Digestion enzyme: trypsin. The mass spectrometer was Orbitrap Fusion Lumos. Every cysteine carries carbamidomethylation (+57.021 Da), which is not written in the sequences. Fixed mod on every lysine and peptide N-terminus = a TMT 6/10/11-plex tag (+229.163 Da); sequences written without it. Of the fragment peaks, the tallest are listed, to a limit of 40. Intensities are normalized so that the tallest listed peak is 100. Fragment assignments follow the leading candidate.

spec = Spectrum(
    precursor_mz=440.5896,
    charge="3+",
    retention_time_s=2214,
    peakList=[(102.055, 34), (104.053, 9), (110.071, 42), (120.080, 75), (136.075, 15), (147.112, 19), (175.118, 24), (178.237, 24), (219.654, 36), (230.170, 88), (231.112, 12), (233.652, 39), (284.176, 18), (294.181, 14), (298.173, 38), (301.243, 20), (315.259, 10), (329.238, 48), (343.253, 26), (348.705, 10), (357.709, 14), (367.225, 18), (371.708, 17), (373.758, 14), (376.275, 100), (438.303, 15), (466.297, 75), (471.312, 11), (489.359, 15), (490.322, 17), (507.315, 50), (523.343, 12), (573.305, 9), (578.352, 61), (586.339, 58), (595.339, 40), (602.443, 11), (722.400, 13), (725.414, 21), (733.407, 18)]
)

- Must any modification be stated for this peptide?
  Nope.

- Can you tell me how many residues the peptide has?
  Length: 7 residues.

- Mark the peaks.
  376.275 → y1 +K
507.315 → y2 +M
578.352 → y3 +A
725.414 → y4 +F
329.238 → b1 +V
466.297 → b2 +H
233.652 → b2^2
595.339 → b3 +E
298.173 → b3^2
371.708 → b4^2 +F
301.243 → a1
438.303 → a2
102.055 → immonium E
104.053 → immonium M
110.071 → immonium H
120.080 → immonium F
230.170 → tag ion

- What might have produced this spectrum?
  VHEFAMK
Match confidence: confident, 99%

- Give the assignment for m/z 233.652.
  Peak m/z 233.652 -> b2^2: the first 2 residues (VH), charge 2+.

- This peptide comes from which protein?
  Probable imidazolonepropionase (AMDHD1, A0ABI7XTM4), residues 178 to 184.

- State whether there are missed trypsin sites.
  No missed cleavages.

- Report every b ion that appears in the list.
  b1, b2, b3 and b4.